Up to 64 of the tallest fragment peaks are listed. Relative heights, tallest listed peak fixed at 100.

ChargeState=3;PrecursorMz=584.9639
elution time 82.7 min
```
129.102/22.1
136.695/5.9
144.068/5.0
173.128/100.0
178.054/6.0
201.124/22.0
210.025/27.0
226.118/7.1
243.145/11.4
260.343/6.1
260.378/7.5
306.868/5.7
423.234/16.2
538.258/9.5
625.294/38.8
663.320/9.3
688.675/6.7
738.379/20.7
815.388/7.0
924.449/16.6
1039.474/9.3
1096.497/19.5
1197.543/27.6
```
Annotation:
a_2	173.128
y_5	625.294
y_11	1197.543
b_2	201.124
y_6	738.379
y_10	1096.497
y_8	924.449
y_3	423.234
internal NK	243.145
y_4	538.258
y_12^2	663.320
y_9	1039.474
Proposed sequence: TVINKTGDGELSDFTR
Posterior probability: 99%
Modified residues: none
Chemical formula: C74H121N21O28
Monoisotopic mass: 1751.8690 Da
Precursor mass error: +0.5 ppm
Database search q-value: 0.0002

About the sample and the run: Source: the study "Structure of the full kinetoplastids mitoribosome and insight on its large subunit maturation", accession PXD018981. Species in the dataset: Leishmania tarentolae and Trypanosoma cruzi cruzi. The proteins had been digested by trypsin. MS used: Q Exactive.